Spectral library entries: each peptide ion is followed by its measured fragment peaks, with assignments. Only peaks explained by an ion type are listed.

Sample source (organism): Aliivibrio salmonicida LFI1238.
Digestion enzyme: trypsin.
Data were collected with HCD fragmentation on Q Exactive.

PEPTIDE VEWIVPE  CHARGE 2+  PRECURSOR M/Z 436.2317
70.066 72 immonium P
72.081 44 immonium V
84.045 6 immonium E-H2O
86.097 100 immonium L/I
102.055 7 immonium E
148.060 3 y1
159.092 29 immonium W
185.165 5 internal-IV-CO
201.123 11 a2
213.160 3 internal-IV
227.102 2 y2-H2O
229.119 11 b2
245.113 74 y2
272.176 8 internal-WI-CO
298.118 1 internal-EW-H2O
300.171 5 internal-WI
316.129 5 internal-EW
415.197 15 b3
429.215 1 internal-EWI
500.288 3 a4
528.282 3 b4
Match probability: 0.95

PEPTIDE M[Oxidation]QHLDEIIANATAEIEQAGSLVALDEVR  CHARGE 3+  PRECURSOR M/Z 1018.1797
215.139 6 internal-EI-CO
216.098 24 internal-AGS
240.097 8 internal-EQ-H2O
243.134 9 internal-EI
257.124 7 internal-ANA
258.108 9 internal-EQ
269.124 13 internal-NAT-H2O
274.187 36 y2
287.135 19 internal-NAT
302.134 10 internal-TAE
314.170 3 internal-AEI
373.172 3 internal-ATAE
403.229 31 y3
413.160 6 b3
498.744 10 b8++
518.257 32 y4
526.244 8 b4
534.264 10 b9++
591.287 10 b10++
626.802 20 b11++
631.340 27 y5
641.268 6 b5
668.321 15 b12-H2O++
668.822 16 b12-H2O++ 13C
677.326 6 b12++
702.377 59 y6
703.840 10 b13-H2O++
768.355 5 b14-H2O++
768.853 6 b14-NH3++
769.355 7 b14-NH3++ 13C
770.311 16 b6
777.367 11 b14++
801.446 53 y7
819.400 7 b7-CH4SO
883.396 39 b7
914.531 14 y8
932.481 5 b8-CH4SO
996.481 37 b8
1001.563 28 y9
1040.574 6 y10-H2O
1058.583 100 y10
1067.518 25 b9
1129.620 44 y11
1181.559 15 b10
1240.657 7 y12-NH3
1252.603 19 b11
1257.685 24 y12
1353.654 6 b12
1368.704 8 y13-H2O
1369.706 8 y13-NH3
1386.723 30 y13
1406.674 3 b13-H2O
1499.814 12 y14
1628.850 5 y15
Match probability: 0.99